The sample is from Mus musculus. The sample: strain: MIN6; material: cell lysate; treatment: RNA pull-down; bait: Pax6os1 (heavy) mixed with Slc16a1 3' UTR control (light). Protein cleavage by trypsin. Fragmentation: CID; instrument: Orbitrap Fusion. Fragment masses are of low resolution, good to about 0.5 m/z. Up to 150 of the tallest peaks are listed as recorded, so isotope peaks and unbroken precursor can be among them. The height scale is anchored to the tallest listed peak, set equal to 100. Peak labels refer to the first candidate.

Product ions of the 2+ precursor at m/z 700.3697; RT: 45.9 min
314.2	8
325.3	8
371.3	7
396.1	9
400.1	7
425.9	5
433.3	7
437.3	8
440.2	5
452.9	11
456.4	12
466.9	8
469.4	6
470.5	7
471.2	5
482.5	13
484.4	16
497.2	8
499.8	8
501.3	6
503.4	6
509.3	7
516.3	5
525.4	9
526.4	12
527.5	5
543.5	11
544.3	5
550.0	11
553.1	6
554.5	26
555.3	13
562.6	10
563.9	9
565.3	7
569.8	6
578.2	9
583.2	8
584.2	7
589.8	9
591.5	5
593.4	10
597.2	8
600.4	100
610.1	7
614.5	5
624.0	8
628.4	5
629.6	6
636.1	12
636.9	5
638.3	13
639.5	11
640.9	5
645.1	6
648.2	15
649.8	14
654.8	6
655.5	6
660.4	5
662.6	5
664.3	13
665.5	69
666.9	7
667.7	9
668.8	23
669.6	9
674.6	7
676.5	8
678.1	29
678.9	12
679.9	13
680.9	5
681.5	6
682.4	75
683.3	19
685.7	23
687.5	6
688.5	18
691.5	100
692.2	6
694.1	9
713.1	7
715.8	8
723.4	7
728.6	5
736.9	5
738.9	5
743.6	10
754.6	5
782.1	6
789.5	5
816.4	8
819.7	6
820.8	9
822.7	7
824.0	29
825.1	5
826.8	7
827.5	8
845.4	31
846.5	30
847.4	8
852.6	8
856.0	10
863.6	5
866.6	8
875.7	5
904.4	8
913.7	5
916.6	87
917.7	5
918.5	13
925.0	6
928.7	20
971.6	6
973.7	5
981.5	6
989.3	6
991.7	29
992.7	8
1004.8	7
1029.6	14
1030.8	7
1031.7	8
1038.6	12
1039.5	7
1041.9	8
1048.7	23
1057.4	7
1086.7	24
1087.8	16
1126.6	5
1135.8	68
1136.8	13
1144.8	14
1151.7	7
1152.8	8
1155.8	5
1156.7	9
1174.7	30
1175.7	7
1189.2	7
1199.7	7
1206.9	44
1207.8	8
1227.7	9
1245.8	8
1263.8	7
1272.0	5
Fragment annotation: 600.4 y13(2+), 691.5 precursor-H2O(2+), 916.6 y10, 845.4 y9, 1174.7 b13, 554.5 y6, 1086.7 y12, 484.4 b5, 1087.8 y12+i, 1029.6 y11, 456.4 a5, 1156.7 b13-H2O, 1227.7 b14-H2O, 1245.8 b14, 325.3 y3, 827.5 y9-H2O, 314.2 b3, 1175.7 b13+i, 1199.7 y13, 371.3 b4, 1030.8 y11+i, 917.7 y10+i
ID: AEIGIAM[Oxidation]GSGTAVAK[Label:13C(6)15N(2)]
Confidence in the match: very strong
Molecular formula: C52[13C]6H102N14[15N]2O21S
Calculated mass: 1398.7268 Da
Intensity explained: 28%
Bond coverage: 9 of 14